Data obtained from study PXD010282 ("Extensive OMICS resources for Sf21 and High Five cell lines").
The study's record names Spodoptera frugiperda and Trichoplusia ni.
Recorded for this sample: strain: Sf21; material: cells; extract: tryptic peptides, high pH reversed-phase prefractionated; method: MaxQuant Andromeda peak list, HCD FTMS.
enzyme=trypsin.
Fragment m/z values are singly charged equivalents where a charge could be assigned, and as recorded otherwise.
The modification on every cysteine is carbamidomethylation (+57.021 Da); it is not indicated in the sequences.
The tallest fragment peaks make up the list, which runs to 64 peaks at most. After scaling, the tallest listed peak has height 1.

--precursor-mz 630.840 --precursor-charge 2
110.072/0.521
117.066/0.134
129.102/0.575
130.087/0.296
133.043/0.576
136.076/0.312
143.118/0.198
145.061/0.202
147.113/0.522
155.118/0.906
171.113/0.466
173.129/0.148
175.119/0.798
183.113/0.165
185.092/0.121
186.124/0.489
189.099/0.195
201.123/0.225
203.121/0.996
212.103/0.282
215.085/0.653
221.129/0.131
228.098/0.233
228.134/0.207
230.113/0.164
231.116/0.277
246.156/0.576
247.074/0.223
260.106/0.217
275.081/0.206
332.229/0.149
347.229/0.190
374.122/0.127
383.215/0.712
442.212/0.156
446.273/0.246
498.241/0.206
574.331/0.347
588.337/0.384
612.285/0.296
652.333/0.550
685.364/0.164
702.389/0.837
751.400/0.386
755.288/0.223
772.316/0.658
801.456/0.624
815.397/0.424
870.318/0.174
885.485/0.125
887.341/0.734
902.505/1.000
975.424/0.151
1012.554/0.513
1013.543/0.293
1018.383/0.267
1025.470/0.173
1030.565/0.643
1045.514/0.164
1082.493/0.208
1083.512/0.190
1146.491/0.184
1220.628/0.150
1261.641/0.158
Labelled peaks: y1 = 175.119 | a2 = 203.121 | b2 = 231.116 | y2 = 246.156 | b4-H2O = 442.212 | y4 = 446.273 | y5 = 574.331 | y6-NH3 = 685.364 | y6 = 702.389 | y7 = 801.456 | y8-NH3 = 885.485 | y8 = 902.505 | y9-H2O = 1012.554 | y9-NH3 = 1013.543 | y9 = 1030.565
Candidates: {"VMQTVQQSIAR": "near certain, 99%"}
Mods: none
Molecular formula: C52H93N17O17S
Monoisotopic mass: 1259.6656 Da
Intensity explained: 33%
Cleavages seen: 8 of 10
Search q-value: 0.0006
Residues the ladder does not order: V1-M2, S8-I9